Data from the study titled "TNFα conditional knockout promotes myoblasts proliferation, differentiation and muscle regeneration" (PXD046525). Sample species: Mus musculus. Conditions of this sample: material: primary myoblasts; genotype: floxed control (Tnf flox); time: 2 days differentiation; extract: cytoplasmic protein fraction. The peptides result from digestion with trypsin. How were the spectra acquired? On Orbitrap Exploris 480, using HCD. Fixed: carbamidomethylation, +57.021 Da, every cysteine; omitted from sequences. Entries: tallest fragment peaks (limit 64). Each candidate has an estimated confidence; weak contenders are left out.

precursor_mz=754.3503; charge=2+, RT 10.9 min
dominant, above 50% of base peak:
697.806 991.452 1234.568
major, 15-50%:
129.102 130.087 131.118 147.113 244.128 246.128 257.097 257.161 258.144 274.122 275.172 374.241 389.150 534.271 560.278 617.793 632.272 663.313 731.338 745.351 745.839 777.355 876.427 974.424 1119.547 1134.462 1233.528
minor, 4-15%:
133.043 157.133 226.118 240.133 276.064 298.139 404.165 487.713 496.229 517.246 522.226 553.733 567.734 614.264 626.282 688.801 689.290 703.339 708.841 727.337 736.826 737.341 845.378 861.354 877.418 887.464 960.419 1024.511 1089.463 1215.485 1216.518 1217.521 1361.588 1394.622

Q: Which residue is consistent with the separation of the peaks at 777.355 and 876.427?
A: Peak-to-peak difference 99.072; matches valine (V), residue mass 99.068.

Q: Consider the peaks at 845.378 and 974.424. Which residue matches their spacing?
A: The distance between the peaks is 129.046, which fits the residue mass of glutamate (E), 129.043.

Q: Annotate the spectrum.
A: y1 +K = 147.113, y2 +Q = 275.172, y3 +V = 374.241, y4 +C = 534.271, y5 +E = 663.313, y6 +N = 777.355, y7 +V = 876.427, y8 +D = 991.452, y8 2+ = 496.229, y9 +K = 1119.547, y9 2+ = 560.278, y10 +D = 1234.568, y10 2+ = 617.793, y11 +C = 1394.622, y11 2+ = 697.806, b2 +LC = 274.122, b3 +D = 389.150, b4 +K = 517.246, b5 +D = 632.272, b6 +V = 731.338, b7 +N = 845.378, b8 +E = 974.424, b8 2+ = 487.713, b9 +C = 1134.462, b9 2+ = 567.734, b10 +V = 1233.528, b11 +Q = 1361.588, y1-H2O = 129.102, y1-NH3 = 130.087, y2-H2O = 257.161, y2-NH3 = 258.144, y11-H2O 2+ = 688.801, y11-NH3 2+ = 689.290, b5-H2O = 614.264, a2 = 246.128, p-H2O 2+ = 745.351, p-NH3 2+ = 745.839, int(DK) = 244.128, int(CD) = 276.064, imm. C(cam) = 133.043

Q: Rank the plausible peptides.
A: LCDKDVNECVQK
Posterior probability: 99%

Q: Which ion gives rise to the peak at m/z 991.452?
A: For m/z 991.452, the assignment is y8: the last 8 residues (DVNECVQK), charge 1+.

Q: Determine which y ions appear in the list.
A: y1, y2, y3, y4, y5, y6, y7, y8, y9, y10 and y11.